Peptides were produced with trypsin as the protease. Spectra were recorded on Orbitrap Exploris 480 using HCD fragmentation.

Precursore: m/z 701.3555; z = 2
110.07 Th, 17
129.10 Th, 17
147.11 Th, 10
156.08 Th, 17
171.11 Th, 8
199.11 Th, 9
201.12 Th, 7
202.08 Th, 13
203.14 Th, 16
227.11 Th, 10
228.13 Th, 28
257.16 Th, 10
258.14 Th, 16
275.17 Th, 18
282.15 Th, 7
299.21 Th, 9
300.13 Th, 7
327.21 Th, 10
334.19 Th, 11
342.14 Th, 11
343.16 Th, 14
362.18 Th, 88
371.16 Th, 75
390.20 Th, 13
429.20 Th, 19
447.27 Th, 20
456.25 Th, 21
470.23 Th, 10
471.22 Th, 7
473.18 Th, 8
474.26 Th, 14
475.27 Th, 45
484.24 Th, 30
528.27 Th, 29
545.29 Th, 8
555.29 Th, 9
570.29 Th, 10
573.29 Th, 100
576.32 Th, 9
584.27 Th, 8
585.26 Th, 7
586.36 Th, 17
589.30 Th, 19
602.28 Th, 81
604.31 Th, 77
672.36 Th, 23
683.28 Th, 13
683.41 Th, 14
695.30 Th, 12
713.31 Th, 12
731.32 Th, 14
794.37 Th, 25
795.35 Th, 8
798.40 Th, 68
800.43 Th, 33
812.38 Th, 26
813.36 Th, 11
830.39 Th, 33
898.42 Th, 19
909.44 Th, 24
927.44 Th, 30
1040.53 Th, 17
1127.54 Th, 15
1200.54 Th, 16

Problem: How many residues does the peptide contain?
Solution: 12 amino acid residues.

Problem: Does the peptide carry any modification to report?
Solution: Yes, list cyclisation to pyroglutamate on the N-terminus.

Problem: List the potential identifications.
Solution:
1. [Gln->pyro-Glu]-QIHIEPVPDDQK (confident)

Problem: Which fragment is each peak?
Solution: Imm-H = 110.07, y1-H2O = 129.10, y1 = 147.11, y2-H2O = 257.16, y2-NH3 = 258.14, y2 = 275.17, a3 = 334.19, b3 = 362.18, y3 = 390.20, a4 = 447.27, b4 = 475.27, a5 = 576.32, y5-H2O = 584.27, y5-NH3 = 585.26, y10(2+) = 589.30, y5 = 602.28, b5 = 604.31, y7 = 798.40, b7 = 800.43, y8-H2O = 909.44, y8 = 927.44, y9 = 1040.53, b10 = 1127.54

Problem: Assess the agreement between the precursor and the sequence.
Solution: m/z (calc) = 701.3541; error = +2.0 ppm.

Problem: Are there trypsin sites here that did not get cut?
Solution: Zero.

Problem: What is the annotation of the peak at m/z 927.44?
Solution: At m/z 927.44 the ion is y8, which denotes the last 8 residues (EPVPDDQK), charge 1+.